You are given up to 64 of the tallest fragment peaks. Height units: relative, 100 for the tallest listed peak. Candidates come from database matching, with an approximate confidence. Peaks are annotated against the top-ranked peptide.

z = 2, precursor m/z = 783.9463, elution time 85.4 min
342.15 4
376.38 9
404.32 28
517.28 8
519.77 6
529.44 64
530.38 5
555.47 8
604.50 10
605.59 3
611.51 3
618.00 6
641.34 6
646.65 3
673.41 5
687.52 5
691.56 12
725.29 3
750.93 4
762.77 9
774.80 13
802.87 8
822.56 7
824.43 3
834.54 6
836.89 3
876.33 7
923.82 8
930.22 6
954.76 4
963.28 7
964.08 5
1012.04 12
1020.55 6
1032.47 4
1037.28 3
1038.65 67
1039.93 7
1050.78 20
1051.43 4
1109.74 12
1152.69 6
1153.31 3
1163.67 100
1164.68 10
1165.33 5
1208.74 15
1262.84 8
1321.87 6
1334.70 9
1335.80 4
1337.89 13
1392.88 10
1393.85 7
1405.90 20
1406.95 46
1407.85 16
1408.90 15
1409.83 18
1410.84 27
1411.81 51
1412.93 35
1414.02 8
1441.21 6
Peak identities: 376.38: a1 | 404.32: b1 | 529.44: y5 | 530.38: y5 13C | 604.50: b3 | 605.59: b3 13C | 691.56: b4 | 774.80: parent-H2O 2+ | 822.56: b5 | 1020.55: b7-H2O | 1038.65: b7 | 1050.78: y10 | 1109.74: b8 | 1163.67: y11 | 1164.68: y11 13C | 1208.74: b9 | 1321.87: b10 | 1392.88: b11 | 1393.85: b11 13C
Plausible peptides:
  (tmtpro)-VLSSMTDAVLAR - 0.99
Modifications: a TMTpro tag on the N-terminus
Elemental formula: C61[13C]7H120N16[15N]2O21S
Calculated monoisotopic mass: 1565.8772 Da
Backbone bonds with an ion: 10 of 11
From protein: Ornithine transcarbamylase, mitochondrial (Otc, P11725)
Position in protein: 130-141

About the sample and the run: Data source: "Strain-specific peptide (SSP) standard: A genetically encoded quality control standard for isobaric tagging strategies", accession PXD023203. The analysed material came from Mus musculus. Conditions of this sample: material: liver; mixed channels: liver from 8 mouse strains (129S1/SvImJ, A/J, C57BL/6J, CAST/EiJ, NOD/ShiLtJ, NZO/HlLtJ, PWK/PhJ, WSB/EiJ). Peptides were generated by digestion with trypsin. The instrument was Orbitrap Eclipse, and the fragmentation method was CID. Fragment tolerance: 0.5 m/z.